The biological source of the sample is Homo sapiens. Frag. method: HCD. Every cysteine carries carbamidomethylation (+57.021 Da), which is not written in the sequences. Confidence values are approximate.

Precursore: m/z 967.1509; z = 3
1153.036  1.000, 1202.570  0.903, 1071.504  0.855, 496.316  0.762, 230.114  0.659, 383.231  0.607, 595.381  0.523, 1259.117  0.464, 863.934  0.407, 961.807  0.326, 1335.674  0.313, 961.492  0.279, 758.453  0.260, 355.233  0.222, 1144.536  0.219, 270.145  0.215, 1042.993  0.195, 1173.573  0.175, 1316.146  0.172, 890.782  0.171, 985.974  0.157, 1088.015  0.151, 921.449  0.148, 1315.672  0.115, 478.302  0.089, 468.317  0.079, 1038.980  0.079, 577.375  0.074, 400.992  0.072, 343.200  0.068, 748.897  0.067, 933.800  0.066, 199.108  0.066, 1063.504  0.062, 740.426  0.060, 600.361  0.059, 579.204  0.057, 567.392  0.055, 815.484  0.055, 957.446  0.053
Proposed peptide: TPALIVYGDQDPMGQTSFEHLKQLPN (confidence 0.90)
Formula: C129H199N33O41S
Mass error: +3.0 ppm
Intensity explained: 82%
Cleavages seen: 11 of 25
From protein: Putative protein-lysine deacylase ABHD14B (ABHD14B, Q96IU4)
Protein's organism: Homo sapiens
Fragment matches:
199.108  b2
230.114  y2
270.145  b3
343.200  y3
355.233  a4
383.231  b4
468.317  a5
478.302  b5-H2O
496.316  b5
567.392  a6
577.375  b6-H2O
595.381  b6
758.453  b7
863.934  y15++
921.449  y16++
1042.993  y18++
1071.504  y19++
1144.536  y20-NH3++
1153.036  y20++
1173.573  b11
1202.570  y21++
1259.117  y22++
1315.672  y23++
1335.674  b24++